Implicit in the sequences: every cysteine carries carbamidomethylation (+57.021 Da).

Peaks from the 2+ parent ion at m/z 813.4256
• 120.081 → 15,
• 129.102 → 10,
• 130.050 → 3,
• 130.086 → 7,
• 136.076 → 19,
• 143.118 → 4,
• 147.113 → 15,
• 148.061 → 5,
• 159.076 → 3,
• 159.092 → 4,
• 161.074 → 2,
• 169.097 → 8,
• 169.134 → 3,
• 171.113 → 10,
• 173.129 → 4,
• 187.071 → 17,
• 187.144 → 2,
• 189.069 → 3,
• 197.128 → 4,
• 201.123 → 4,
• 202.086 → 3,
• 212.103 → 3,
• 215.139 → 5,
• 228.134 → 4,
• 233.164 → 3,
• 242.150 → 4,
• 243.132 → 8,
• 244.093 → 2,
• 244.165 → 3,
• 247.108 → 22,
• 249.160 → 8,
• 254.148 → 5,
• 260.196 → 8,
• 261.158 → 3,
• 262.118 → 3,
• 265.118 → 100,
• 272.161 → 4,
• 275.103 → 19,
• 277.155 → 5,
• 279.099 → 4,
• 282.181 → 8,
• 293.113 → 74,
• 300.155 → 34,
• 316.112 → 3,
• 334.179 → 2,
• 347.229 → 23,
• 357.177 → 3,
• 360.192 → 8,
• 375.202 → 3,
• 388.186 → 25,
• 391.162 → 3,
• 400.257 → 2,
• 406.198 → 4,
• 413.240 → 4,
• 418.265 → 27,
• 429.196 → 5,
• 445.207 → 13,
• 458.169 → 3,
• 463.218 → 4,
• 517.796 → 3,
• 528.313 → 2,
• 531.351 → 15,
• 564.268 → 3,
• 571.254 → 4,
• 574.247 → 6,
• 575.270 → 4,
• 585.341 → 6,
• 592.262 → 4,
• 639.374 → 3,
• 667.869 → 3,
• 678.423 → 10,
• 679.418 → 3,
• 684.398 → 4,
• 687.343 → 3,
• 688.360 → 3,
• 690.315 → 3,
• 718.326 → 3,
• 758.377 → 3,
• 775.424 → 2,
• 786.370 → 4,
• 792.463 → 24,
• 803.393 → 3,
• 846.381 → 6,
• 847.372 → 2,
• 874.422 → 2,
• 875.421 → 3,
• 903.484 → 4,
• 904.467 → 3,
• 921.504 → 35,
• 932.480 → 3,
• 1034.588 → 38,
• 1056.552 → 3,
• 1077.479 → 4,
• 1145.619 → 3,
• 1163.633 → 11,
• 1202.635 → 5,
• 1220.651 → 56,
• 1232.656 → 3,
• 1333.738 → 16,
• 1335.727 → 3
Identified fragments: y(1) at 147.113, y(2) at 260.196, y(3) at 347.229, y(4) at 418.265, y(5) at 531.351, y(6) at 678.423, y(7) at 792.463, y(8) at 921.504, y(9) at 1034.588, y(9)^2 at 517.796, y(10) at 1163.633, y(11) at 1220.651, y(12) at 1333.738, b(2) at 293.113, b(3) at 406.198, b(4) at 463.218, b(5) at 592.262, y(1)-H2O at 129.102, y(1)-NH3 at 130.086, y(4)-H2O at 400.257, y(10)-H2O at 1145.619, y(11)-H2O at 1202.635, b(2)-H2O at 275.103, b(3)-H2O at 388.186, b(4)-H2O at 445.207, b(5)-H2O at 574.247, b(9)-H2O at 1077.479, a(2) at 265.118, a(5) at 564.268, int LG-CO at 143.118, int AS at 159.076, int LG at 171.113, int SL-CO at 173.129, int GE at 187.071, int SL at 201.123, int EL-CO at 215.139, int FL-CO at 233.164, int EL at 243.132, int EN at 244.093, int YL-CO at 249.160, int LAS-H2O at 254.148, int FL at 261.158, int NF at 262.118, int LAS at 272.161, int YL at 277.155, int LGE at 300.155, int YLG at 334.179, int LEN at 357.177, int NFL at 375.202, int ENF at 391.162, int LGEL at 413.240, int GELE at 429.196, imm F at 120.081, imm Y at 136.076
Rank 1: EYLGELENFLASLK
Confidence in the match: almost certain, 99%
Close rivals: none close
PTMs: none
Molecular formula: C75H116N16O24
Precursor mass error: +1.1 ppm
Explained intensity: 80%
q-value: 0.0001
Species: Psylliodes chrysocephalus
Observed mass: 1624.837 Da
Order taken from the database: E1-Y2

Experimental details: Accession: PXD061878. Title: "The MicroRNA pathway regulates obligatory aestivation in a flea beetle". Organism of origin: Psylliodes chrysocephalus. Sample conditions: material: whole body, adult females (pool of 4). Enzyme used for proteolysis: trypsin. Acquisition: HCD on Q Exactive.